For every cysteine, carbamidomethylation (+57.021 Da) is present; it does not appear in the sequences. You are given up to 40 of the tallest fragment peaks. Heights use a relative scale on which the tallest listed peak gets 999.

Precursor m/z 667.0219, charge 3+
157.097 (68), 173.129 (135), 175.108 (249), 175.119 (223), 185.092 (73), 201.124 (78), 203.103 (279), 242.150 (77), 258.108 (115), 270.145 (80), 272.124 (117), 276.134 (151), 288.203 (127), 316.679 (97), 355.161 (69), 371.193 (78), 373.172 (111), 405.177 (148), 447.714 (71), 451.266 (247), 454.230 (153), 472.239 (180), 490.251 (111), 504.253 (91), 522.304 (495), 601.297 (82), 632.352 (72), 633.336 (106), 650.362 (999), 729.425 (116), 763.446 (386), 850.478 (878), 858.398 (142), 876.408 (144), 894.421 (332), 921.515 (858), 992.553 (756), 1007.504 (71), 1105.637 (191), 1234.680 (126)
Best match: TTSTVFQELAASIQAYLR
Probability correct: 99%
Molecular formula: C89H143N23O29 | Calculated monoisotopic mass: 1998.0422 Da | Backbone bonds with an ion: 13 of 17 | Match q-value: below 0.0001 | Source protein: 4-hydroxy-3-methylbut-2-en-1-yl diphosphate synthase (flavodoxin) (ispG, Q0K962) | Residues: 318-335 | Protein's organism: Cupriavidus necator | Neutral mass: 1998.044 Da | Order not fixed by the main ion series: S3-V5, F6-Q7
Labelled peaks: y5 (650.362) | y7 (850.478) | y8 (921.515) | y9 (992.553) | y4 (522.304) | y6 (763.446) | b8 (894.421) | b2 (203.103) | a2 (175.108) | y3 (451.266) | y1 (175.119) | y10 (1105.637) | b5-H2O (472.239) | int. FQ (276.134) | int. FQE (405.177) | b8-H2O (876.408) | int. TV-CO (173.129) | y2 (288.203) | y11 (1234.680) | b3-H2O (272.124) | int. QE (258.108) | b4-H2O (373.172) | b5 (490.251) | y5-NH3 (633.336) | int. QEL (371.193) | int. TV (201.124) | int. IQ (242.150) | b2-H2O (185.092) | b9 (1007.504)

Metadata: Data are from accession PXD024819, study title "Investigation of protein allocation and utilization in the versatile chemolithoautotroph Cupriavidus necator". The sample originates from Cupriavidus necator H16. Sample conditions: strain: H16 (DSM 428); genome: GCA_000009285.2; material: whole cells; setting: chemostat steady state; medium: minimal medium, ammonium limitation (fructose carbon source); dilution rate: 0.20 per hour. The protein sample was treated with trypsin for digestion. The peptide ions were fragmented by HCD; the mass spectrometer was Q Exactive HF.